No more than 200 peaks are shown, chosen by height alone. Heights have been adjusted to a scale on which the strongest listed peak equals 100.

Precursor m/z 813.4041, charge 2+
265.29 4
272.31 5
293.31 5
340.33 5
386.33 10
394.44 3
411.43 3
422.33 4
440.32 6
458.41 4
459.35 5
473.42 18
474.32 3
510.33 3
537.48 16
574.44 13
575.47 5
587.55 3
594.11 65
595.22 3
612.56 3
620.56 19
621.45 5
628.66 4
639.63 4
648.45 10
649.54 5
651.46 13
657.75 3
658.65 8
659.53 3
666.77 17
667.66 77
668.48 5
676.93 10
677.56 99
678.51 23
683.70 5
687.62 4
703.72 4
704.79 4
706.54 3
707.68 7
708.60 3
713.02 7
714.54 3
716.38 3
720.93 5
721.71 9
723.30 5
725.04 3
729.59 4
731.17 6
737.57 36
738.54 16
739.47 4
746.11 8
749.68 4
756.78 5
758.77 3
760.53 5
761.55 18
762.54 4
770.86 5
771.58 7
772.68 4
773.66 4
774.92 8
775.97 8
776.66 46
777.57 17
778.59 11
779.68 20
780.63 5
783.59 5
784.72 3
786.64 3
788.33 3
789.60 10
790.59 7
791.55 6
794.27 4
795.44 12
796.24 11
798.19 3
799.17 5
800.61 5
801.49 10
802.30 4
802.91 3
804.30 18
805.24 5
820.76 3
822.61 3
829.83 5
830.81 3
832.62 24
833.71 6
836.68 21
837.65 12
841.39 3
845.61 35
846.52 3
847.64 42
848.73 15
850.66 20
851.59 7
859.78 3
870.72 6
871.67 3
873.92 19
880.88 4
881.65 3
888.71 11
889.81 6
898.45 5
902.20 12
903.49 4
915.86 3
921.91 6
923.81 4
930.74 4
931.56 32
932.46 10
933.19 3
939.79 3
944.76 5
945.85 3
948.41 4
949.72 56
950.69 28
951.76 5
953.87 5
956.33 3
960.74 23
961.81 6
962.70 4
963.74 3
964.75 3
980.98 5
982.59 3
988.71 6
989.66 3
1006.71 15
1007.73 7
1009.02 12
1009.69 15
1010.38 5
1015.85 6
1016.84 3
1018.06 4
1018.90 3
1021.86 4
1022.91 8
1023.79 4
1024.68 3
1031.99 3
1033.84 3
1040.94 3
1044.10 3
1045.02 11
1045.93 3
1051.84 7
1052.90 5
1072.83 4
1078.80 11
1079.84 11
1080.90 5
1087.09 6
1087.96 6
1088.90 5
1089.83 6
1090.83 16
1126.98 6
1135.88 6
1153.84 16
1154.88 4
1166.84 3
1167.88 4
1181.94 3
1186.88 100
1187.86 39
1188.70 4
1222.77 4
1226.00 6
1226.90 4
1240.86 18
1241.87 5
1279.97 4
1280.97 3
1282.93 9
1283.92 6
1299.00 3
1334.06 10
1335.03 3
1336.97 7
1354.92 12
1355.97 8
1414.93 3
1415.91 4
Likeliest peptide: EYFPELAVGFSNPR (0.99)
Formula: C76H108N18O22; Residues whose order the peaks leave open: E1-Y2, P13-R14
Marked peaks:
* 272.31 = y2
* 293.31 = b2
* 386.33 = y3
* 440.32 = b3
* 473.42 = y4
* 474.32 = y4 isotope
* 537.48 = b4
* 594.11 = y11^2
* 620.56 = y5
* 621.45 = y5 isotope
* 648.45 = b5-H2O
* 649.54 = b5-H2O isotope
* 667.66 = y12^2
* 677.56 = y6
* 678.51 = y6 isotope
* 761.55 = b6-H2O
* 762.54 = b6-H2O isotope
* 776.66 = y7
* 777.57 = y7 isotope
* 779.68 = b6
* 780.63 = b6 isotope
* 832.62 = b7-H2O
* 833.71 = b7-H2O isotope
* 847.64 = y8
* 848.73 = y8 isotope
* 850.66 = b7
* 851.59 = b7 isotope
* 949.72 = b8
* 950.69 = b8 isotope
* 960.74 = y9
* 961.81 = y9 isotope
* 988.71 = b9-H2O
* 989.66 = b9-H2O isotope
* 1006.71 = b9
* 1007.73 = b9 isotope
* 1089.83 = y10
* 1153.84 = b10
* 1154.88 = b10 isotope
* 1186.88 = y11
* 1187.86 = y11 isotope
* 1222.77 = b11-H2O
* 1240.86 = b11
* 1241.87 = b11 isotope
* 1334.06 = y12
* 1335.03 = y12 isotope
* 1354.92 = b12
* 1355.97 = b12 isotope

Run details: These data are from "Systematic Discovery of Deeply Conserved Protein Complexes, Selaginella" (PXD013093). The biological material was derived from Selaginella moellendorffii. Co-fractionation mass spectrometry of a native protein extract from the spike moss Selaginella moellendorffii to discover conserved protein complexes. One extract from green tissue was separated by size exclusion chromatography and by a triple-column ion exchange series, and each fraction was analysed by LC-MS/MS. Conditions of this sample: run type: fraction series; material: green tissue; extract: native protein extract, size exclusion chromatography; fraction: SEC fraction 23. Proteins were proteolysed with trypsin. Acquisition was done on Orbitrap Fusion Lumos. Low-resolution MS/MS; allow 0.5 m/z on fragment masses.